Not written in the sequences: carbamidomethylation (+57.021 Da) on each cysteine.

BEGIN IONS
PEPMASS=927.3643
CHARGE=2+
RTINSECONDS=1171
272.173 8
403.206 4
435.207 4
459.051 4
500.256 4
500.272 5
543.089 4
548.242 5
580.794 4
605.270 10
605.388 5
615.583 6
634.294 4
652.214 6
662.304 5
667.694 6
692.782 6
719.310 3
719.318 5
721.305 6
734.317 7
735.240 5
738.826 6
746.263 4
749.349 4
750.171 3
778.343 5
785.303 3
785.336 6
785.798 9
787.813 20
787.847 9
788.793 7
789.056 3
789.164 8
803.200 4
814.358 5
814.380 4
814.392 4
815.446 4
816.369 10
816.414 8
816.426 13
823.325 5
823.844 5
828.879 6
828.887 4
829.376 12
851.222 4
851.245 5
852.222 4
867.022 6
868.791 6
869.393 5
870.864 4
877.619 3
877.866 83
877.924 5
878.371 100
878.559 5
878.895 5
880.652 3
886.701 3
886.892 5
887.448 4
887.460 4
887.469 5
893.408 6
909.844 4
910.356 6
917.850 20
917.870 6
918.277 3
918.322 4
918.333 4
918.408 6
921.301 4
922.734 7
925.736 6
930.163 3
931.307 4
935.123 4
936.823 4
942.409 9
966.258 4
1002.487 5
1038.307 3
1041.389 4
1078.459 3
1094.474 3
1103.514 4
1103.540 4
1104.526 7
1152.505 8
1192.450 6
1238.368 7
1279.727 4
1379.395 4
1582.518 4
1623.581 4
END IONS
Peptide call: [Gln->pyro-Glu]-QPAPGGGGGGGPS[Phospho]PCGPGGGGR
Assignment confidence: probable, 90%
Other contenders: none close
Modified residues: cyclisation to pyroglutamate on the N-terminus and phosphorylation on S13; Precursor mass error: -9.3 ppm; Matched intensity: 25%; Bond coverage: 9 of 21; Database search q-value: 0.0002; Source protein: 3'-5' RNA helicase YTHDC2 (YTHDC2, Q9H6S0); Protein's organism: Homo sapiens; Observed mass: 1852.714 Da
Assignments: 403.206 -> y5; 500.256 -> y6; 548.242 -> b7; 605.270 -> b8; 719.310 -> b10; 738.826 -> y19-H3PO4^2+; 787.813 -> y19^2+; 814.358 -> y9; 823.325 -> y20^2+; 878.371 -> prec-H3PO4^2+; 942.409 -> b13-H3PO4; 1094.474 -> y13-H3PO4; 1192.450 -> y13

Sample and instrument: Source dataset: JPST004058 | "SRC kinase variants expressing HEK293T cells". Organism: Homo sapiens. The sample: strain: HEK293T; material: cell lysate; extract: TiO2 phosphopeptide enrichment. The digestion used trypsin.